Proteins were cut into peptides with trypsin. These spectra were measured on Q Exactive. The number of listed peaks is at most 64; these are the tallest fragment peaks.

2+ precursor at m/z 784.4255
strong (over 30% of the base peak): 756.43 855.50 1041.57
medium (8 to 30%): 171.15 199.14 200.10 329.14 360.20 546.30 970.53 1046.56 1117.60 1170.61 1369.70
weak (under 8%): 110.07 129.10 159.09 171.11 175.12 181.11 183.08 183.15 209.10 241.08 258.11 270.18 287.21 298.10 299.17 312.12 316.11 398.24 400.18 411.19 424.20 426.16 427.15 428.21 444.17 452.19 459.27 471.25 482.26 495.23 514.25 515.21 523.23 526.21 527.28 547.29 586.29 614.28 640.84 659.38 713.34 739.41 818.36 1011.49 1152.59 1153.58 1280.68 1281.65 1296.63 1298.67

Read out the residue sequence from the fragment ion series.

The precursor has m/z 784.4255 and charge 2+, which gives a neutral mass of 1566.836 Da.

In the y series, reading runs from the C-terminus and begins at water plus a proton (19.018):
y1 175.12: +156.10 = R
y3 360.20: +185.08 = a mass that would fit A + N, or G + Q
y4 459.27: +99.07 = V
y5 546.30: +87.03 = S
y6 659.38: +113.08 = L/I
y7 756.43: +97.05 = P
y8 855.50: +99.07 = V
y9 970.53: +115.03 = D
y10 1041.57: +71.04 = A
y11 1170.61: +129.04 = E
y12 1298.67: +128.06 = Q
y13 1369.70: +71.03 = A
Going from the last y ion to the whole peptide (MH+): 198.14 = tentatively V + V

With a proton (1.007) as the starting point, the b ladder from the N-terminus reads:
b2 199.14: +198.13 = tentatively V + V
b3 270.18: +71.04 = A
b4 398.24: +128.06 = Q
b5 527.28: +129.04 = E
b? 713.34: +186.06 = a mass that would fit W, or A + D, or E + G

What the steps support is (198.13 Da)AQEADVPLSV(185.08 Da)R; they leave the rest open. Each L may be isoleucine.

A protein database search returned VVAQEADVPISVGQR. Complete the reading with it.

198.13: VV, 198.137 by calculation
185.08: GQ, 185.080 by calculation
Peptide mass: 1566.837 Da (calculated).

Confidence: 99%
What each peak is: y7 = 756.43, y10 = 1041.57, y8 = 855.50, y11 = 1170.61, y9 = 970.53, a2 = 171.15, b2 = 199.14, int. AQ = 200.10, int. AQE = 329.14, y13 = 1369.70, y3 = 360.20, y5 = 546.30, y1 = 175.12, y12 = 1298.67, int. QE = 258.11, b7 = 713.34, y12-18(2+) = 640.84, b3 = 270.18, y4 = 459.27, int. VAQ = 299.17, b5 = 527.28, int. VAQE = 428.21, y12-17 = 1281.65, y7-17 = 739.41, int. AQEA = 400.18, y6 = 659.38, b4 = 398.24, y11-18 = 1152.59, int. VA = 171.11, int. QEAD = 444.17, y11-17 = 1153.58, int. EAD = 316.11, int. EAD-18 = 298.10